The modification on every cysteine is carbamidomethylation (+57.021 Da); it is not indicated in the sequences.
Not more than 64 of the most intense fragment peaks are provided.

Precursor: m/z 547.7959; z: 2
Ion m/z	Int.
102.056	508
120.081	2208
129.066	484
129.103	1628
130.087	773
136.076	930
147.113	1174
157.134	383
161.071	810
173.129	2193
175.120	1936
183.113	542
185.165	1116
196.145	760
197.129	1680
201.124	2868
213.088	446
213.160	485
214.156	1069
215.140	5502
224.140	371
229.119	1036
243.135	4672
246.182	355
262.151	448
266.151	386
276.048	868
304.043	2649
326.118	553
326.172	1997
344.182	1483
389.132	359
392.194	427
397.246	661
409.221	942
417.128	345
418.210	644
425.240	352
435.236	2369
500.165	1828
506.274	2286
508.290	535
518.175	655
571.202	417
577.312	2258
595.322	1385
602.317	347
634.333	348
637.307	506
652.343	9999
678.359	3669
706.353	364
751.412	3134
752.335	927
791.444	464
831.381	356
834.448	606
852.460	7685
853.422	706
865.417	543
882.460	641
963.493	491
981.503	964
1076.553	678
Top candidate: LETVGSVFSR [secure, 99%]
Mods: none
Intensity explained: 59%
Backbone bonds with an ion: 9 of 9
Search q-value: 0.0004
Organism: Mus musculus
Assigned peaks:
| m/z | ion |
|---|---|
| 175.120 | y1 |
| 262.151 | y2 |
| 409.221 | y3 |
| 508.290 | y4 |
| 595.322 | y5 |
| 652.343 | y6 |
| 751.412 | y7 |
| 852.460 | y8 |
| 981.503 | y9 |
| 243.135 | b2 |
| 344.182 | b3 |
| 392.194 | y3-NH3 |
| 577.312 | y5-H2O |
| 634.333 | y6-H2O |
| 834.448 | y8-H2O |
| 963.493 | y9-H2O |
| 326.172 | b3-H2O |
| 425.240 | b4-H2O |
| 215.140 | a2 |
| 173.129 | int(TV-CO) |
| 183.113 | int(TV-H2O) |
| 201.124 | int(TV) |
| 102.056 | E immonium |
| 120.081 | F immonium |

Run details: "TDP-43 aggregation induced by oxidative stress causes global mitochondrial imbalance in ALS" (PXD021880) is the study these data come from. Source organism: Mus musculus. The peptides come from proteins digested with trypsin. Analysis was carried out on Q Exactive HF. Fragment peaks have been charge-reduced to 1+ wherever their charge could be determined.